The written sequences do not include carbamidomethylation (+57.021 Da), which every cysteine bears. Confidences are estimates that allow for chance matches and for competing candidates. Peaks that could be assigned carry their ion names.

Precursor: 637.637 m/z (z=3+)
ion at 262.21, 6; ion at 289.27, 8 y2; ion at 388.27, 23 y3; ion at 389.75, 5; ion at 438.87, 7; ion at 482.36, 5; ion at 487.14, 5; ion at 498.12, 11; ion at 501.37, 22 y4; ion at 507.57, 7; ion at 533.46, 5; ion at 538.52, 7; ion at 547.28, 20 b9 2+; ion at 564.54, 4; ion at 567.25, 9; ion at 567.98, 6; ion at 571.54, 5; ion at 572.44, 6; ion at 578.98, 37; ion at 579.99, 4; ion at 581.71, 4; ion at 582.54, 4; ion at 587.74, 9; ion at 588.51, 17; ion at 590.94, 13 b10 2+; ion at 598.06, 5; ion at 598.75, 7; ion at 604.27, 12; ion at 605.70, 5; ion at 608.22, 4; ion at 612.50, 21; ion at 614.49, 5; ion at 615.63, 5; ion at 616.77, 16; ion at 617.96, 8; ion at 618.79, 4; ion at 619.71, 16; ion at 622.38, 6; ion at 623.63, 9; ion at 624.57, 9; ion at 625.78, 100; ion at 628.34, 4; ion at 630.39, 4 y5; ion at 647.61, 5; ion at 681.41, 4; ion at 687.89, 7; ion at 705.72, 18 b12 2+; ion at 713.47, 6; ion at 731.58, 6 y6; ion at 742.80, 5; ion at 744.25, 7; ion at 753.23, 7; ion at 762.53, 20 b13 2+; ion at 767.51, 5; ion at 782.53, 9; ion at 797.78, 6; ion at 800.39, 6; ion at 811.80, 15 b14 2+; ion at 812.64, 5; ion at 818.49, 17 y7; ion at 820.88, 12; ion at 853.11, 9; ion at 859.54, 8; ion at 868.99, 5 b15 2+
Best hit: GRS(+79.97)NEQDLLSTEIVNR (0.98)
PTMs: phosphorylation on S3
Explained intensity: 25%
Backbone bonds with an ion: 7 of 15
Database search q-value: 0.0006

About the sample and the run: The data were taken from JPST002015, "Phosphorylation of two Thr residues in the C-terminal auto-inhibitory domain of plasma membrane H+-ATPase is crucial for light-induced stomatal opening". Source organism: Arabidopsis thaliana. Protein cleavage by trypsin. Mass spectrometer: LTQ Orbitrap. Low-resolution MS/MS; allow 0.5 m/z on fragment masses.